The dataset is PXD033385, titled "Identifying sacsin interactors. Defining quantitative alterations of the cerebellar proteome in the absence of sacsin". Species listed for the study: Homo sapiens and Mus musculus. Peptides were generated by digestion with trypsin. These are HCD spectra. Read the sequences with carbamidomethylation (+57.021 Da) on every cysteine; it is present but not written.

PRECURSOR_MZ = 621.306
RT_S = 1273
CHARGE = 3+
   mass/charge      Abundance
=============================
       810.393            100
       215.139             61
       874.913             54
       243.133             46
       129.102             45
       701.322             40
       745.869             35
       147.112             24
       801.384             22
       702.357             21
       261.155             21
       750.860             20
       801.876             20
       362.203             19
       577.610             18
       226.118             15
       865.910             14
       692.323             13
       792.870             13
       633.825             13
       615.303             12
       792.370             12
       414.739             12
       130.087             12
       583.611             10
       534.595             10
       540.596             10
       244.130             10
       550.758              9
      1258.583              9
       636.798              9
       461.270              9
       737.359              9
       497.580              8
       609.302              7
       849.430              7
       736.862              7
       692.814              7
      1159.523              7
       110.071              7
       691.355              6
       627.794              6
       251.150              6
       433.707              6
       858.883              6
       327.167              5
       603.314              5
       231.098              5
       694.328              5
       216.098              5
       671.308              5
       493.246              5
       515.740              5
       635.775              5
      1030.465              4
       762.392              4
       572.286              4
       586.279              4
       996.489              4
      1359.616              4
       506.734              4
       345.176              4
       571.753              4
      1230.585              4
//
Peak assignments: {"immonium H": 110.071, "y1-H2O": 129.102, "y1-NH3": 130.087, "y1": 147.112, "a2": 215.139, "internal TN": 216.098, "internal TE": 231.098, "b2": 243.133, "y2-NH3": 244.130, "y2": 261.155, "y3-NH3": 345.176, "y3": 362.203, "b7²⁺": 433.707, "y4": 461.270, "y13³⁺": 497.580, "y14³⁺": 540.596, "b9²⁺": 550.758, "y15³⁺": 583.611, "b10²⁺": 586.279, "parent-H2O³⁺": 615.303, "b11-H2O²⁺": 627.794, "y11²⁺": 633.825, "b11²⁺": 636.798, "y6": 691.355, "b12-H2O²⁺": 692.323, "b12-NH3²⁺": 692.814, "b12²⁺": 701.322, "y12²⁺": 702.357, "y13-H2O²⁺": 736.862, "y13-NH3²⁺": 737.359, "y13²⁺": 745.869, "b13²⁺": 750.860, "y7": 762.392, "b14-H2O²⁺": 792.370, "b14-NH3²⁺": 792.870, "b14²⁺": 801.384, "y14-NH3²⁺": 801.876, "y14²⁺": 810.393, "y8": 849.430, "y15-H2O²⁺": 865.910, "y15²⁺": 874.913, "y9": 996.489}
Peptide call: LEESHNRFSATEVTNK - 0.99
Modifications: none
Intensity explained: 84%
Backbone bonds with an ion: 14 of 15
Neutral mass: 1860.896 Da
Residues whose order the peaks leave open: N6-R7